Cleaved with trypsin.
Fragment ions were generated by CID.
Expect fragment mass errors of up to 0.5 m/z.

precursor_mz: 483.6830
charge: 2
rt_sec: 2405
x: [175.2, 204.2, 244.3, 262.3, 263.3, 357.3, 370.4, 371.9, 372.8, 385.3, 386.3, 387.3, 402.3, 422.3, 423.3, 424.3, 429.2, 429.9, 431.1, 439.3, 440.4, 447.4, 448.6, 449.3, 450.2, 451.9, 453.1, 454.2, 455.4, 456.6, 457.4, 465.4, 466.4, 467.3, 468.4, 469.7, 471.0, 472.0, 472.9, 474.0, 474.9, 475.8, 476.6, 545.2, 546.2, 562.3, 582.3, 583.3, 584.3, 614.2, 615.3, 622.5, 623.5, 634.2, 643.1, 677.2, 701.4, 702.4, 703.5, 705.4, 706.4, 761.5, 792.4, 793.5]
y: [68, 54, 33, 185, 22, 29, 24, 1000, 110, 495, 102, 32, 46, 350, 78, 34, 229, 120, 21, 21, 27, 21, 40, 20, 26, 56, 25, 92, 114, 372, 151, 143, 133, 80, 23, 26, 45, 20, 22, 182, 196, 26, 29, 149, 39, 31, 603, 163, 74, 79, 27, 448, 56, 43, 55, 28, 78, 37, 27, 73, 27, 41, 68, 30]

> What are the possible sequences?
[Gln->pyro-Glu]-QIC[Carbamidomethyl]C[Carbamidomethyl]C[Carbamidomethyl]SR
Conf.: 0.98

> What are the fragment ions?
- 175.2: y1
- 244.3: y2-H2O
- 262.3: y2
- 357.3: a3
- 371.9: y5^2+
- 385.3: b3
- 386.3: b3 13C
- 422.3: y3
- 423.3: y3 13C
- 474.9: precursor-H2O^2+
- 545.2: b4
- 546.2: b4 13C
- 582.3: y4
- 583.3: y4 13C
- 705.4: b5
- 706.4: b5 13C
- 792.4: b6
- 793.5: b6 13C

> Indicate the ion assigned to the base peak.
The peak at m/z 371.9 is y5^2+: the last 5 residues (CCCSR), charge 2+.

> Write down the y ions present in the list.
y1, y2, y3, y4 and y5.